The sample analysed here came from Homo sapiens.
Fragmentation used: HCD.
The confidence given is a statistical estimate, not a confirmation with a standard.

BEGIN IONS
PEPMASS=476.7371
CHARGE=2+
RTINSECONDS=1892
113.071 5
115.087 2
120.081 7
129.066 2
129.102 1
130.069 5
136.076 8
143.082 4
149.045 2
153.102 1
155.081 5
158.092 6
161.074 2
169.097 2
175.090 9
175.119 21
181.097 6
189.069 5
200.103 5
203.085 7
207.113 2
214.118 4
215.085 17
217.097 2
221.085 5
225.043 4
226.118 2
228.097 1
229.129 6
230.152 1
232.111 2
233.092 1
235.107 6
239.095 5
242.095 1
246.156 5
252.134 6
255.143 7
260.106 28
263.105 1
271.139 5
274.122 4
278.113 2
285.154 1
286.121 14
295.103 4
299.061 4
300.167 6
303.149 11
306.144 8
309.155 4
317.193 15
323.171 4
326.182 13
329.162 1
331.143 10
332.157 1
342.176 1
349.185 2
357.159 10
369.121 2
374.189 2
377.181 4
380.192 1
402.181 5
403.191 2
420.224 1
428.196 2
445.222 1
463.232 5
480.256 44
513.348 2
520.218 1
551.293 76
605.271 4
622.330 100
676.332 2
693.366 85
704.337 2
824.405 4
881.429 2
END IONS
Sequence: AGMAAAYAAR
Probability correct: 0.99
Not ruled out: none in contention
Precursor mass error: +0.0 ppm
Matched intensity: 73%
Bond coverage: 9 of 9
Species: Homo sapiens
Observed mass: 951.460 Da
Residues the ladder does not order: none
Annotated peaks:
115.087	AA-CO internal
129.066	b2
136.076	Y immonium
143.082	AA internal
158.092	y1-NH3
161.074	GM-CO internal
175.090	MA-CO internal
175.119	y1
189.069	GM internal
203.085	MA internal
207.113	AY-CO internal
214.118	AAA internal
229.129	y2-NH3
232.111	a3
235.107	AY internal
242.095	b3-H2O
246.156	y2
260.106	b3
274.122	MAA internal
300.167	y3-NH3
303.149	a4
306.144	AAY internal
317.193	y3
331.143	b4
377.181	AAAY internal
402.181	b5
463.232	y4-NH3
480.256	y4
551.293	y5
622.330	y6
693.366	y7
824.405	y8
881.429	y9